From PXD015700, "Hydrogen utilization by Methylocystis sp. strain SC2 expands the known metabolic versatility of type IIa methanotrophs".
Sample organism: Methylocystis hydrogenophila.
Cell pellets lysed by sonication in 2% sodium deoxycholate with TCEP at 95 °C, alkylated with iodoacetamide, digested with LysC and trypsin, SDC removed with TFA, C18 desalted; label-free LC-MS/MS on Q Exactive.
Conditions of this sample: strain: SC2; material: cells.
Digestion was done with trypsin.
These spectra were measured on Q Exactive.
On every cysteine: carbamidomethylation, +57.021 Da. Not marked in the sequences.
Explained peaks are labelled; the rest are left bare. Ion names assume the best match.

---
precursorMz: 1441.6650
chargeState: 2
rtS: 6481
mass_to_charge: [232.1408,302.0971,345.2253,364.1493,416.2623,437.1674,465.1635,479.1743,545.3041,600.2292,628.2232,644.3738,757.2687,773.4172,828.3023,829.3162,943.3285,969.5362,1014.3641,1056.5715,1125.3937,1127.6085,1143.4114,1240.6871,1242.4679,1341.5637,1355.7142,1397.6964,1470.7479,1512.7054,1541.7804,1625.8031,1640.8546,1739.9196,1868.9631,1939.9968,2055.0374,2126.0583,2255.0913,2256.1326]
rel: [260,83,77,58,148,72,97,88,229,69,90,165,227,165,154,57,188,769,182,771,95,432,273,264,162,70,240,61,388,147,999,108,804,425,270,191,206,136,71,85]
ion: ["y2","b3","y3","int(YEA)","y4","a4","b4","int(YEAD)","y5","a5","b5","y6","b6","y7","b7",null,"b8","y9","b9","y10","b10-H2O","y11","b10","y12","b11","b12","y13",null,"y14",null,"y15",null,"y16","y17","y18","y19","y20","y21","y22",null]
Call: ADDYYEADAEVVADDLASPVEVEALGR [0.99]
Modifications: none | Elemental formula: C124H188N30O49 | Theoretical neutral mass: 2881.3141 Da | Mass error: +0.5 ppm | Intensity explained: 95% | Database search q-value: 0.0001 | Source protein: Lon protease (lon, A0ABX6ELR3) | Protein positions: 112-138 | Observed mass: 2881.315 Da | Residues the ladder does not order: A1-D3, P19-V20, G26-R27